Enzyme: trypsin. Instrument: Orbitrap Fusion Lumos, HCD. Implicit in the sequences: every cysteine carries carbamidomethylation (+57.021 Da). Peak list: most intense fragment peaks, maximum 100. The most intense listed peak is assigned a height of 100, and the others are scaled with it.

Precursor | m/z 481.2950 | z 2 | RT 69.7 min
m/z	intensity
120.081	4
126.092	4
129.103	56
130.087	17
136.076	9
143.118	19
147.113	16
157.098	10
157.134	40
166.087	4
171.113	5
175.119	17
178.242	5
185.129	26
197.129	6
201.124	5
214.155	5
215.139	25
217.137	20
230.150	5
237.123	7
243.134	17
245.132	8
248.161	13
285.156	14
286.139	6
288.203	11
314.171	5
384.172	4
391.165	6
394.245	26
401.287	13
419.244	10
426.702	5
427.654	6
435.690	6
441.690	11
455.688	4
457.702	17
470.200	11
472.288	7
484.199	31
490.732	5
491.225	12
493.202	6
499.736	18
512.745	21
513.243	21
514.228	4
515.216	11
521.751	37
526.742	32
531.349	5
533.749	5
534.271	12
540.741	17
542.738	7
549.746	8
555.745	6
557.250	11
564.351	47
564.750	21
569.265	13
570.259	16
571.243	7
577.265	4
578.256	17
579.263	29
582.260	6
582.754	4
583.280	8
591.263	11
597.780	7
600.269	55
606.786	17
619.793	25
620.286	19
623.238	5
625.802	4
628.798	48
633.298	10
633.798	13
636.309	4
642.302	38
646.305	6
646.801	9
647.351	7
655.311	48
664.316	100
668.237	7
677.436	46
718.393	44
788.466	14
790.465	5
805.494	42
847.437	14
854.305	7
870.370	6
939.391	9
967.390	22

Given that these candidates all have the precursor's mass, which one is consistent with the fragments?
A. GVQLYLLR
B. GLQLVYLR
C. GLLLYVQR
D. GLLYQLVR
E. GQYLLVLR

Option A. b and y ions matched: 8 for A, 3 for B, 2 for C, 2 for D and 2 for E.

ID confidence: near certain
Fragment ions: 129.103 a2, 564.351 y4, 677.436 y5, 805.494 y6, 175.119 y1, 285.156 b3, 788.466 y6-NH3, 401.287 y3, 288.203 y2, 157.098 b2, 136.076 Y immonium, 472.288 precursor-H2O^2
Looks chimeric with: LEALDLMR/2 at m/z 480.76, with 243.134 b2, 314.171 b3, 419.244 y3, 534.271 y4, 647.351 y5, 718.393 y6, 847.437 y7